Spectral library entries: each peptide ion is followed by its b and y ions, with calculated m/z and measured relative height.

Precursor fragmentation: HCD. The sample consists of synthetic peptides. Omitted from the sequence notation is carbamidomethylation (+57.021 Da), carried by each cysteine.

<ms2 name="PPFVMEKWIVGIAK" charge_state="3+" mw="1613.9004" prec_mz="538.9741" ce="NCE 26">
<peakList>
  <p mz="147.11" intensity="169" annotation="y1"/>
  <p mz="218.15" intensity="121" annotation="y2"/>
  <p mz="300.71" intensity="21" annotation="y6(2+)"/>
  <p mz="388.26" intensity="257" annotation="y4"/>
  <p mz="393.75" intensity="205" annotation="y7(2+)"/>
  <p mz="441.25" intensity="107" annotation="b4"/>
  <p mz="457.79" intensity="100" annotation="y8(2+)"/>
  <p mz="487.32" intensity="528" annotation="y5"/>
  <p mz="508.26" intensity="339" annotation="b8(2+)"/>
  <p mz="564.80" intensity="157" annotation="b9(2+)"/>
  <p mz="572.29" intensity="161" annotation="b5"/>
  <p mz="587.84" intensity="43" annotation="y10(2+)"/>
  <p mz="600.41" intensity="558" annotation="y6"/>
  <p mz="614.33" intensity="78" annotation="b10(2+)"/>
  <p mz="637.37" intensity="82" annotation="y11(2+)"/>
  <p mz="699.39" intensity="85" annotation="b12(2+)"/>
  <p mz="701.33" intensity="391" annotation="b6"/>
  <p mz="710.90" intensity="186" annotation="y12(2+)"/>
  <p mz="734.90" intensity="72" annotation="b13(2+)"/>
  <p mz="759.43" intensity="999" annotation="y13(2+)"/>
  <p mz="786.49" intensity="533" annotation="y7"/>
  <p mz="829.43" intensity="455" annotation="b7"/>
  <p mz="914.58" intensity="41" annotation="y8"/>
</peakList>
</ms2>

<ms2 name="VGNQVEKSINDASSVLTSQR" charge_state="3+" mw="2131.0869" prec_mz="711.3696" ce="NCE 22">
<peakList>
  <p mz="175.12" intensity="39" annotation="y1"/>
  <p mz="271.14" intensity="25" annotation="b3"/>
  <p mz="303.18" intensity="63" annotation="y2"/>
  <p mz="352.21" intensity="25" annotation="y6(2+)"/>
  <p mz="390.21" intensity="276" annotation="y3"/>
  <p mz="395.72" intensity="25" annotation="y7(2+)"/>
  <p mz="399.20" intensity="75" annotation="b4"/>
  <p mz="421.72" intensity="15" annotation="b8(2+)"/>
  <p mz="439.24" intensity="30" annotation="y8(2+)"/>
  <p mz="491.26" intensity="597" annotation="y4"/>
  <p mz="498.27" intensity="111" annotation="b5"/>
  <p mz="535.29" intensity="86" annotation="b10(2+)"/>
  <p mz="589.29" intensity="71" annotation="y11(2+)"/>
  <p mz="592.80" intensity="205" annotation="b11(2+)"/>
  <p mz="604.34" intensity="999" annotation="y5"/>
  <p mz="627.31" intensity="95" annotation="b6"/>
  <p mz="628.32" intensity="287" annotation="b12(2+)"/>
  <p mz="671.83" intensity="179" annotation="b13(2+)"/>
  <p mz="703.41" intensity="287" annotation="y6"/>
  <p mz="715.35" intensity="164" annotation="b14(2+)"/>
  <p mz="753.40" intensity="29" annotation="y14(2+)"/>
  <p mz="755.40" intensity="31" annotation="b7"/>
  <p mz="764.88" intensity="216" annotation="b15(2+)"/>
  <p mz="790.44" intensity="328" annotation="y7"/>
  <p mz="817.92" intensity="130" annotation="y15(2+)"/>
  <p mz="821.43" intensity="210" annotation="b16(2+)"/>
  <p mz="842.44" intensity="48" annotation="b8"/>
  <p mz="867.46" intensity="110" annotation="y16(2+)"/>
  <p mz="871.95" intensity="98" annotation="b17(2+)"/>
  <p mz="877.47" intensity="428" annotation="y8"/>
  <p mz="915.47" intensity="32" annotation="b18(2+)"/>
  <p mz="931.48" intensity="54" annotation="y17(2+)"/>
  <p mz="948.51" intensity="98" annotation="y9"/>
  <p mz="955.52" intensity="87" annotation="b9"/>
  <p mz="1017.02" intensity="51" annotation="y19(2+)"/>
  <p mz="1063.54" intensity="60" annotation="y10"/>
  <p mz="1177.58" intensity="60" annotation="y11"/>
  <p mz="1184.59" intensity="15" annotation="b11"/>
  <p mz="1255.63" intensity="38" annotation="b12"/>
</peakList>
</ms2>

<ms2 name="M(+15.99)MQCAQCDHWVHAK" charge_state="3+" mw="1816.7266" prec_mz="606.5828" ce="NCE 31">
<peakList>
  <p mz="147.11" intensity="296" annotation="y1"/>
  <p mz="218.15" intensity="437" annotation="y2"/>
  <p mz="279.08" intensity="253" annotation="b2"/>
  <p mz="355.21" intensity="422" annotation="y3"/>
  <p mz="389.21" intensity="188" annotation="y6(2+)"/>
  <p mz="407.14" intensity="180" annotation="b3"/>
  <p mz="454.28" intensity="197" annotation="y4"/>
  <p mz="526.74" intensity="194" annotation="y8(2+)"/>
  <p mz="590.77" intensity="175" annotation="y9(2+)"/>
  <p mz="626.29" intensity="442" annotation="y10(2+)"/>
  <p mz="640.36" intensity="293" annotation="y5"/>
  <p mz="706.30" intensity="999" annotation="y11(2+)"/>
  <p mz="732.27" intensity="46" annotation="b11(2+)"/>
  <p mz="770.33" intensity="374" annotation="y12(2+)"/>
  <p mz="777.42" intensity="235" annotation="y6"/>
  <p mz="835.85" intensity="253" annotation="y13(2+)"/>
  <p mz="892.44" intensity="96" annotation="y7"/>
  <p mz="1052.47" intensity="230" annotation="y8"/>
  <p mz="1251.57" intensity="45" annotation="y10"/>
  <p mz="1411.60" intensity="34" annotation="y11"/>
</peakList>
</ms2>

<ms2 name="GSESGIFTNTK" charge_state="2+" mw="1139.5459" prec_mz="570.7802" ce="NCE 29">
<peakList>
  <p mz="145.06" intensity="160" annotation="b2"/>
  <p mz="147.11" intensity="41" annotation="y1"/>
  <p mz="248.16" intensity="77" annotation="y2"/>
  <p mz="274.10" intensity="96" annotation="b3"/>
  <p mz="305.66" intensity="6" annotation="y5(2+)"/>
  <p mz="361.14" intensity="98" annotation="b4"/>
  <p mz="362.20" intensity="158" annotation="y3"/>
  <p mz="362.21" intensity="158" annotation="y6(2+)"/>
  <p mz="418.16" intensity="62" annotation="b5"/>
  <p mz="434.23" intensity="13" annotation="y8(2+)"/>
  <p mz="463.25" intensity="334" annotation="y4"/>
  <p mz="498.75" intensity="20" annotation="y9(2+)"/>
  <p mz="531.24" intensity="55" annotation="b6"/>
  <p mz="610.32" intensity="999" annotation="y5"/>
  <p mz="678.31" intensity="14" annotation="b7"/>
  <p mz="723.40" intensity="229" annotation="y6"/>
  <p mz="779.36" intensity="7" annotation="b8"/>
  <p mz="780.43" intensity="637" annotation="y7"/>
  <p mz="867.46" intensity="784" annotation="y8"/>
  <p mz="994.45" intensity="5" annotation="b10"/>
  <p mz="996.50" intensity="129" annotation="y9"/>
</peakList>
</ms2>

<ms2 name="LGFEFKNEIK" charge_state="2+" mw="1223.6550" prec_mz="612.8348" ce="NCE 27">
<peakList>
  <p mz="147.11" intensity="342" annotation="y1"/>
  <p mz="171.11" intensity="84" annotation="b2"/>
  <p mz="260.20" intensity="487" annotation="y2"/>
  <p mz="318.18" intensity="113" annotation="b3"/>
  <p mz="389.24" intensity="26" annotation="y3"/>
  <p mz="389.73" intensity="25" annotation="y6(2+)"/>
  <p mz="447.22" intensity="132" annotation="b4"/>
  <p mz="454.25" intensity="58" annotation="y7(2+)"/>
  <p mz="483.24" intensity="81" annotation="b8(2+)"/>
  <p mz="503.28" intensity="154" annotation="y4"/>
  <p mz="527.78" intensity="651" annotation="y8(2+)"/>
  <p mz="539.78" intensity="16" annotation="b9(2+)"/>
  <p mz="556.29" intensity="999" annotation="y9(2+)"/>
  <p mz="594.29" intensity="64" annotation="b5"/>
  <p mz="631.38" intensity="182" annotation="y5"/>
  <p mz="722.39" intensity="41" annotation="b6"/>
  <p mz="778.45" intensity="388" annotation="y6"/>
  <p mz="836.43" intensity="32" annotation="b7"/>
  <p mz="907.49" intensity="280" annotation="y7"/>
  <p mz="965.47" intensity="471" annotation="b8"/>
  <p mz="1054.56" intensity="100" annotation="y8"/>
  <p mz="1078.56" intensity="211" annotation="b9"/>
  <p mz="1111.58" intensity="121" annotation="y9"/>
</peakList>
</ms2>

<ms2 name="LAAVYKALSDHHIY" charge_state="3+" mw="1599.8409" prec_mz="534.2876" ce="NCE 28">
<peakList>
  <p mz="182.08" intensity="59" annotation="y1"/>
  <p mz="185.13" intensity="495" annotation="b2"/>
  <p mz="256.17" intensity="122" annotation="b3"/>
  <p mz="285.15" intensity="10" annotation="y4(2+)"/>
  <p mz="295.17" intensity="45" annotation="y2"/>
  <p mz="323.70" intensity="2" annotation="b6(2+)"/>
  <p mz="342.66" intensity="5" annotation="y5(2+)"/>
  <p mz="355.23" intensity="22" annotation="b4"/>
  <p mz="359.22" intensity="5" annotation="b7(2+)"/>
  <p mz="386.17" intensity="16" annotation="y6(2+)"/>
  <p mz="415.76" intensity="1" annotation="b8(2+)"/>
  <p mz="432.22" intensity="48" annotation="y3"/>
  <p mz="442.72" intensity="6" annotation="y7(2+)"/>
  <p mz="478.24" intensity="9" annotation="y8(2+)"/>
  <p mz="518.30" intensity="5" annotation="b5"/>
  <p mz="542.28" intensity="57" annotation="y9(2+)"/>
  <p mz="569.28" intensity="81" annotation="y4"/>
  <p mz="585.32" intensity="10" annotation="b11(2+)"/>
  <p mz="623.81" intensity="230" annotation="y10(2+)"/>
  <p mz="646.39" intensity="19" annotation="b6"/>
  <p mz="653.85" intensity="161" annotation="b12(2+)"/>
  <p mz="673.35" intensity="189" annotation="y11(2+)"/>
  <p mz="684.31" intensity="16" annotation="y5"/>
  <p mz="708.87" intensity="999" annotation="y12(2+)"/>
  <p mz="710.39" intensity="33" annotation="b13(2+)"/>
  <p mz="717.43" intensity="26" annotation="b7"/>
  <p mz="744.39" intensity="497" annotation="y13(2+)"/>
  <p mz="771.34" intensity="56" annotation="y6"/>
  <p mz="830.51" intensity="4" annotation="b8"/>
  <p mz="884.43" intensity="32" annotation="y7"/>
  <p mz="955.46" intensity="59" annotation="y8"/>
  <p mz="1032.57" intensity="3" annotation="b10"/>
  <p mz="1083.56" intensity="14" annotation="y9"/>
  <p mz="1169.63" intensity="8" annotation="b11"/>
  <p mz="1246.62" intensity="9" annotation="y10"/>
</peakList>
</ms2>

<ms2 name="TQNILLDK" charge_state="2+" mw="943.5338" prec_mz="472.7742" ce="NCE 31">
<peakList>
  <p mz="147.11" intensity="151" annotation="y1"/>
  <p mz="230.11" intensity="506" annotation="b2"/>
  <p mz="262.14" intensity="319" annotation="y2"/>
  <p mz="344.16" intensity="123" annotation="b3"/>
  <p mz="375.22" intensity="373" annotation="y3"/>
  <p mz="422.25" intensity="31" annotation="y7(2+)"/>
  <p mz="457.24" intensity="56" annotation="b4"/>
  <p mz="488.31" intensity="410" annotation="y4"/>
  <p mz="570.32" intensity="21" annotation="b5"/>
  <p mz="601.39" intensity="177" annotation="y5"/>
  <p mz="715.43" intensity="999" annotation="y6"/>
  <p mz="843.49" intensity="84" annotation="y7"/>
</peakList>
</ms2>

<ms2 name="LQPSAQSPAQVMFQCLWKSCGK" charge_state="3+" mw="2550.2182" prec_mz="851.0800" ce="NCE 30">
<peakList>
  <p mz="147.11" intensity="137" annotation="y1"/>
  <p mz="204.13" intensity="113" annotation="y2"/>
  <p mz="242.15" intensity="866" annotation="b2"/>
  <p mz="364.16" intensity="135" annotation="y3"/>
  <p mz="451.20" intensity="364" annotation="y4"/>
  <p mz="497.27" intensity="67" annotation="b5"/>
  <p mz="579.29" intensity="243" annotation="y5"/>
  <p mz="657.31" intensity="70" annotation="y10(2+)"/>
  <p mz="722.83" intensity="99" annotation="y11(2+)"/>
  <p mz="765.37" intensity="358" annotation="y6"/>
  <p mz="772.36" intensity="79" annotation="y12(2+)"/>
  <p mz="836.39" intensity="53" annotation="y13(2+)"/>
  <p mz="878.46" intensity="96" annotation="y7"/>
  <p mz="920.44" intensity="581" annotation="y15(2+)"/>
  <p mz="963.95" intensity="397" annotation="y16(2+)"/>
  <p mz="1027.98" intensity="64" annotation="y17(2+)"/>
  <p mz="1038.49" intensity="191" annotation="y8"/>
  <p mz="1063.50" intensity="258" annotation="y18(2+)"/>
  <p mz="1107.02" intensity="210" annotation="y19(2+)"/>
  <p mz="1155.55" intensity="999" annotation="y20(2+)"/>
  <p mz="1166.54" intensity="122" annotation="y9"/>
  <p mz="1313.61" intensity="222" annotation="y10"/>
  <p mz="1444.65" intensity="216" annotation="y11"/>
  <p mz="1543.72" intensity="77" annotation="y12"/>
  <p mz="1839.87" intensity="92" annotation="y15"/>
</peakList>
</ms2>

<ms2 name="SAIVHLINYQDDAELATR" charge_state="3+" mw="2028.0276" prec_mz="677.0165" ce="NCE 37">
<peakList>
  <p mz="159.08" intensity="243" annotation="b2"/>
  <p mz="175.12" intensity="351" annotation="y1"/>
  <p mz="272.16" intensity="199" annotation="b3"/>
  <p mz="276.17" intensity="158" annotation="y2"/>
  <p mz="347.20" intensity="420" annotation="y3"/>
  <p mz="371.23" intensity="81" annotation="b4"/>
  <p mz="424.75" intensity="19" annotation="b8(2+)"/>
  <p mz="460.29" intensity="758" annotation="y4"/>
  <p mz="508.29" intensity="534" annotation="b5"/>
  <p mz="589.33" intensity="499" annotation="y5"/>
  <p mz="621.37" intensity="720" annotation="b6"/>
  <p mz="660.37" intensity="753" annotation="y6"/>
  <p mz="734.46" intensity="311" annotation="b7"/>
  <p mz="775.39" intensity="566" annotation="y7"/>
  <p mz="848.50" intensity="456" annotation="b8"/>
  <p mz="890.42" intensity="999" annotation="y8"/>
  <p mz="1011.56" intensity="146" annotation="b9"/>
  <p mz="1018.48" intensity="173" annotation="y9"/>
  <p mz="1181.54" intensity="42" annotation="y10"/>
  <p mz="1295.59" intensity="31" annotation="y11"/>
  <p mz="1369.67" intensity="20" annotation="b12"/>
  <p mz="1408.67" intensity="18" annotation="y12"/>
  <p mz="1521.75" intensity="20" annotation="y13"/>
</peakList>
</ms2>